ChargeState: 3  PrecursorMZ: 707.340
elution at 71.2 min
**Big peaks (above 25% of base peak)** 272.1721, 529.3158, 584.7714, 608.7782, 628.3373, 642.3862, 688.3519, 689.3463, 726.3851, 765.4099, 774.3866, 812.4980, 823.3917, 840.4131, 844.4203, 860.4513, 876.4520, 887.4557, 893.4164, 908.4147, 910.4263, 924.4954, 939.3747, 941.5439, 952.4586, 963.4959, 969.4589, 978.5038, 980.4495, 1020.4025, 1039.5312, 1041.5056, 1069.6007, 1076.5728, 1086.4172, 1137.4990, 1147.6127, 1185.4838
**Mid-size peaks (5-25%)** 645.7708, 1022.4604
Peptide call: ASHSTDAGPDLVENPPEIDR
Probability correct: 60%
Explained peaks:
y12-H2O²⁺: 688.3519
y6: 726.3851
y7-NH3: 823.3917
y7: 840.4131
b10: 939.3747
y8: 969.4589

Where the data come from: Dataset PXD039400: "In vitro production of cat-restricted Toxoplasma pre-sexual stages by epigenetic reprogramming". Species listed for the study: Homo sapiens and Toxoplasma gondii RH. The peptides come from proteins digested with trypsin. Measured on Q Exactive HF.